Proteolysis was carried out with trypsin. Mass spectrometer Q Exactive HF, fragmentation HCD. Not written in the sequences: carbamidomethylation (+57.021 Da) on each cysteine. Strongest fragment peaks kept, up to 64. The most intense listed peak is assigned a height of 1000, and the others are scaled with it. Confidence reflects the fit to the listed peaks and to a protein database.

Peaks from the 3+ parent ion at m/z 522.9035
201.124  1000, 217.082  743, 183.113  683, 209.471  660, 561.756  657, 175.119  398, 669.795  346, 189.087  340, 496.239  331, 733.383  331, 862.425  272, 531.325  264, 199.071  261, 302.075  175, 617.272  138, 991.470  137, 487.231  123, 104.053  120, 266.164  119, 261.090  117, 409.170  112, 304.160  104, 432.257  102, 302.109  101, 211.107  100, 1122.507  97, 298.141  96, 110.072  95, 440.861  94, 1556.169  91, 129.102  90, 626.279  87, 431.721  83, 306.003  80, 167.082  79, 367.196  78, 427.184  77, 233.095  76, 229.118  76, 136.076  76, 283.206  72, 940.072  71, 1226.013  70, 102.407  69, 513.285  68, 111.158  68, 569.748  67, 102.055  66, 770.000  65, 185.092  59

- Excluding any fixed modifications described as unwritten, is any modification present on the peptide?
  No, there is none to report.

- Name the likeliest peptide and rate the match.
  EVSEMEESDVKER (0.99)

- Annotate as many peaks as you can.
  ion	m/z
a1	102.055
M immonium	104.053
y1	175.119
int(SE-CO)	189.087
int(SE-H2O)	199.071
a2	201.124
b2-H2O	211.107
int(SE)	217.082
b2	229.118
int(EM-CO)	233.095
int(EM)	261.090
y4^2	266.164
b3-H2O	298.141
y2	304.160
y6^2	367.196
b4-H2O	427.184
y7^2	431.721
y3	432.257
y8-H2O^2	487.231
y8^2	496.239
y4	531.325
y9^2	561.756
y10-H2O^2	617.272
y10^2	626.279
y11^2	669.795
y6	733.383
y7	862.425
y8	991.470
y9	1122.507

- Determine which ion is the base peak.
  m/z 201.124, ion a2, the first 2 residues (EV), charge 1+, minus CO.

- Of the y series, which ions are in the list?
  y1, y2, y3, y4, y6, y7, y8, y9, y10 and y11.

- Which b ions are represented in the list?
  b2.